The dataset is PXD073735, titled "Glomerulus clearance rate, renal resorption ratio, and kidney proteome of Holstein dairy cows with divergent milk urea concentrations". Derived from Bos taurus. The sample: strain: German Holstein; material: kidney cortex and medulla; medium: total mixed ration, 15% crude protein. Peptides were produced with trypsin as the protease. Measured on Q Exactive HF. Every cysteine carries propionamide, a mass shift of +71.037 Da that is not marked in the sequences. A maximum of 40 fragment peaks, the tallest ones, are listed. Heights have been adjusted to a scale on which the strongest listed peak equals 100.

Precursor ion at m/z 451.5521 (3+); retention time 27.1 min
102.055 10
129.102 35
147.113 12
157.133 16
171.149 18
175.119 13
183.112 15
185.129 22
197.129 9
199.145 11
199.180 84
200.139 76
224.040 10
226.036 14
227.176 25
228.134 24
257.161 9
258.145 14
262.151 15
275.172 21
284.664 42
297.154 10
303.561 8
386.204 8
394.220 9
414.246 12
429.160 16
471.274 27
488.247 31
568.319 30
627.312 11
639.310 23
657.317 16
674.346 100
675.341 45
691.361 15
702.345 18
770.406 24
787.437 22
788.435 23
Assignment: LAGDPSEDPGAAPR
ID confidence: 90%
Modified residues: none
Formula: C56H89N17O22
Calculated mass: 1351.6368 Da
Error: -1.7 ppm
Explained intensity: 15%
Source protein: Chronophin (PDXP, Q3ZBF9)
Protein's organism: Bos taurus
Neutral mass: 1351.634 Da
Peak identities: 102.055 [Imm-E] | 157.133 [a2] | 175.119 [y1] | 185.129 [b2] | 284.664 [y6++] | 414.246 [y4] | 568.319 [y6]